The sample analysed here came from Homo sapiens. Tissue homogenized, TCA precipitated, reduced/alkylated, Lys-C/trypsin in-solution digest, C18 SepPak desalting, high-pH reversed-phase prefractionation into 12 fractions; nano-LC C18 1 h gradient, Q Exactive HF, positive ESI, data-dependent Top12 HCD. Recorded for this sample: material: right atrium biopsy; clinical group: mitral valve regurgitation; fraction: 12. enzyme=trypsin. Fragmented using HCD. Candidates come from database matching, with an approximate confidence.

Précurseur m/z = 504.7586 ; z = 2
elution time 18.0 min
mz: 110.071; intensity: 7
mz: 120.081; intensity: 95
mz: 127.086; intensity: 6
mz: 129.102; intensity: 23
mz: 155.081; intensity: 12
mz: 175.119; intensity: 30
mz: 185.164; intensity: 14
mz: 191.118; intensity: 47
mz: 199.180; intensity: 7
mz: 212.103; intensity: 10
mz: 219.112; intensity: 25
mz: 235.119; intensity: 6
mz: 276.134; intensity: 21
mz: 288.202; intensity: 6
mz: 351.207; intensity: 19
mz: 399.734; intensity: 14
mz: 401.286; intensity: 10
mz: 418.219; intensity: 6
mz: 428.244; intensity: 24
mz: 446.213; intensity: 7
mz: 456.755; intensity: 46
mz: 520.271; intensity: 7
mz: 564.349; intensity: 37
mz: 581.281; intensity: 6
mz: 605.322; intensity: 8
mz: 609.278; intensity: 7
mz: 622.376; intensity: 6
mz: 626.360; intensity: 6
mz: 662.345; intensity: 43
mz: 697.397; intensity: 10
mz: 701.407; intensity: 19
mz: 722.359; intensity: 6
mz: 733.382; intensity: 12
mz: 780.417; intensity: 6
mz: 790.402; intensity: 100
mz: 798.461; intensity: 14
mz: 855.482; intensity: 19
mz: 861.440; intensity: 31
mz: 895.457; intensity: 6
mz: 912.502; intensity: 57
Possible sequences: {"FAGAGVTTER": 0.99}
Modified residues: none | Chemical formula: C43H69N13O15 | Precursor mass error: -1.0 ppm | Bond coverage: 6 of 9 | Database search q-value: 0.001 | From protein: Myeloid cell surface antigen CD33 (CD33, P20138)
Assignments: 175.119 [y1], 605.322 [y5], 662.345 [y6], 733.382 [y7], 790.402 [y8], 861.440 [y9], 219.112 [b2], 276.134 [b3], 191.118 [a2], 120.081 [imm. F]